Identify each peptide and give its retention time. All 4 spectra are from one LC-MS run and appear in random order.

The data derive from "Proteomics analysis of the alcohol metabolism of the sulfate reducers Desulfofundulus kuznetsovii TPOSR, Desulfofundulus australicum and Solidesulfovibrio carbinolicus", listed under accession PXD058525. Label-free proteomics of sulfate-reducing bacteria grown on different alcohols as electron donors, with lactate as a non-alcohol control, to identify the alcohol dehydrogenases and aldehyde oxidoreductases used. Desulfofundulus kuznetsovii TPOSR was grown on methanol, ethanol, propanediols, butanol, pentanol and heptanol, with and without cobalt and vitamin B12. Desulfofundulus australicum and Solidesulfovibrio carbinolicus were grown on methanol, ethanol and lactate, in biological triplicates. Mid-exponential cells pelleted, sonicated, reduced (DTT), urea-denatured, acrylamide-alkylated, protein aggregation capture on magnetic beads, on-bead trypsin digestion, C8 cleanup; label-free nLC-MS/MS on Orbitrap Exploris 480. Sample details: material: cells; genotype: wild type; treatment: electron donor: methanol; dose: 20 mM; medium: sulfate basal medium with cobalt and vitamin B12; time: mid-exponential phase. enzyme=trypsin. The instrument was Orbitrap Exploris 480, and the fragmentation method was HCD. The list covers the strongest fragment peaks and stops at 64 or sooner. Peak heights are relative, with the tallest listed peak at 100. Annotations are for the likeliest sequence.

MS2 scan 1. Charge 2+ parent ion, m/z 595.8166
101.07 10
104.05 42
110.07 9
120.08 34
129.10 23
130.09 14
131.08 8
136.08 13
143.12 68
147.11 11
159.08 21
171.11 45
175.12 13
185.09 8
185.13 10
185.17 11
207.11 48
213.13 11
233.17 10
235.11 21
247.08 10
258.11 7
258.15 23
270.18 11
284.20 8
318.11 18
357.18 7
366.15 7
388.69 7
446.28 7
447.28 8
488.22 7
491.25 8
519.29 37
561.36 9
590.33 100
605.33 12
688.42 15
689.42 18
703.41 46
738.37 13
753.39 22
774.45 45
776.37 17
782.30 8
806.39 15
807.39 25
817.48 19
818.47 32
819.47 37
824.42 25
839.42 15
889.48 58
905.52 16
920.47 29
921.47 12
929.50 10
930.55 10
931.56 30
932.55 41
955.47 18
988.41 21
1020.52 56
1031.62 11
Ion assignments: 175.12 is y1 | 519.29 is y5 | 590.33 is y6 | 703.41 is y7 | 774.45 is y8 | 889.48 is y9 | 1020.52 is y10 | 171.11 is b2 | 488.22 is b5 | 143.12 is a2 | 258.15 is internal-ASV | 318.11 is internal-MDA | 104.05 is M immonium
Sequence: AVMDALASVASR
Estimated confidence: confident
Recorded at 29.6 min

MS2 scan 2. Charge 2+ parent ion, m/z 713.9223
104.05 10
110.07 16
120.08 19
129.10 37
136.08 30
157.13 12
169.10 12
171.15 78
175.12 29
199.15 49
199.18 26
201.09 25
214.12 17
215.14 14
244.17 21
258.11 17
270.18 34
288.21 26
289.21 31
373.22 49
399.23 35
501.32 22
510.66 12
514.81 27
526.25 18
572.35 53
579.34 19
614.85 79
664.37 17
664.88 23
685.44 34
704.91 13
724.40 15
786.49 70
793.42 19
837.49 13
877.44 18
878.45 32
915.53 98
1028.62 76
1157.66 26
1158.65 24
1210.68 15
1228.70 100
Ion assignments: 175.12 is y1 | 373.22 is y3 | 501.32 is y4 | 572.35 is y5 | 685.44 is y6 | 786.49 is y7 | 915.53 is y8 | 1028.62 is y9 | 514.81 is y9(2+) | 1157.66 is y10 | 579.34 is y10(2+) | 1228.70 is y11 | 614.85 is y11(2+) | 199.15 is b2 | 270.18 is b3 | 399.23 is b4 | 1210.68 is y11-18 | 724.40 is b7-18 | 171.15 is a2 | 704.91 is precursor-18(2+) | 201.09 is internal-AE | 215.14 is internal-TL
Sequence: VVAELETLAKPTR
Estimated confidence: confident
Recorded at 40.1 min

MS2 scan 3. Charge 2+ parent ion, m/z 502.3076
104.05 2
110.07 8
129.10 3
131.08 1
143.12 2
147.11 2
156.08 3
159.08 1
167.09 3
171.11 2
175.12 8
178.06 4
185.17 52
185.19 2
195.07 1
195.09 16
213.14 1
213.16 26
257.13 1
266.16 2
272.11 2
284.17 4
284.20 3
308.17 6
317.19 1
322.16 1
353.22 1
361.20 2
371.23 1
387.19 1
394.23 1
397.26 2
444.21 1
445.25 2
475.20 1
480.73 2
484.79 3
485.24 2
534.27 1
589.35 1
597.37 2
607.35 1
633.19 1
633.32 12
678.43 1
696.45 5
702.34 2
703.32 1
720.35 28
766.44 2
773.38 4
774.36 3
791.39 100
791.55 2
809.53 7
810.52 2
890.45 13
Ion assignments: 147.11 is y1 | 284.17 is y2 | 397.26 is y3 | 597.37 is y5 | 696.45 is y6 | 809.53 is y7 | 195.09 is b2 | 308.17 is b3 | 607.35 is b6 | 129.10 is y1-18 | 266.16 is y2-18 | 678.43 is y6-18 | 589.35 is b6-18 | 167.09 is a2 | 110.07 is H immonium
Sequence: GHLVTVLHK
Estimated confidence: confident
Recorded at 13.7 min

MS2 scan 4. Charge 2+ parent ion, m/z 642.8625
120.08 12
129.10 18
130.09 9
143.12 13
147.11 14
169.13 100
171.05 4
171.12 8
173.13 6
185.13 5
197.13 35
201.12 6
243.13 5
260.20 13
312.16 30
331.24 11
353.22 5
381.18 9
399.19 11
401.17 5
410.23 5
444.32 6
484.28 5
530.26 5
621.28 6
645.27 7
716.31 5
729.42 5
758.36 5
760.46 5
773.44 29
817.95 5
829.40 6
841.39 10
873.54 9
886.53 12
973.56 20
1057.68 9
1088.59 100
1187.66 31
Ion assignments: 147.11 is y1 | 260.20 is y2 | 331.24 is y3 | 444.32 is y4 | 773.44 is y7 | 886.53 is y8 | 973.56 is y9 | 1088.59 is y10 | 1187.66 is y11 | 197.13 is b2 | 312.16 is b3 | 841.39 is b8 | 129.10 is y1-18 | 130.09 is y1-17 | 381.18 is b4-18 | 169.13 is a2 | 173.13 is internal-SI-28 | 185.13 is internal-AL | 201.12 is internal-SI | 243.13 is internal-IE
Sequence: PVDSIEEALALK
Estimated confidence: confident
Recorded at 46.7 min